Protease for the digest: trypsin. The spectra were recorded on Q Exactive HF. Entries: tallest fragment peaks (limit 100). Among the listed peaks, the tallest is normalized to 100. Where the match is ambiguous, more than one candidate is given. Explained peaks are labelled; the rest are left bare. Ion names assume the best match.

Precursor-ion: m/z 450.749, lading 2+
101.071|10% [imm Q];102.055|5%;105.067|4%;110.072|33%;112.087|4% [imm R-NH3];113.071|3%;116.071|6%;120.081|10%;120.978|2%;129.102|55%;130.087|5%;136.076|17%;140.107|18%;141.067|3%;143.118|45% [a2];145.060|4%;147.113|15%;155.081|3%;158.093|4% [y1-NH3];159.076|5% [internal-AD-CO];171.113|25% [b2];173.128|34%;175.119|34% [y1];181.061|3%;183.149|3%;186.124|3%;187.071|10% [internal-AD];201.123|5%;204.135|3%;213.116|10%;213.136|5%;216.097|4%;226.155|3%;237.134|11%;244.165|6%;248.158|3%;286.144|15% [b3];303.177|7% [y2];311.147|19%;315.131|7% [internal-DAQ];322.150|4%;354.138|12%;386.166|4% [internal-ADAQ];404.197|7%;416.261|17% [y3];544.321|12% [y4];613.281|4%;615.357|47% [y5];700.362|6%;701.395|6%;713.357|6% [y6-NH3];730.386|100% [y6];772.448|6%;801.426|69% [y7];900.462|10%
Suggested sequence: VADAQIQR
Reliability: 99%
Not ruled out: -
Calculated monoisotopic mass: 899.4825 Da
Source protein: Nucleoporin NUP2 (NUP2, P32499)
Precursor neutral mass: 899.483 Da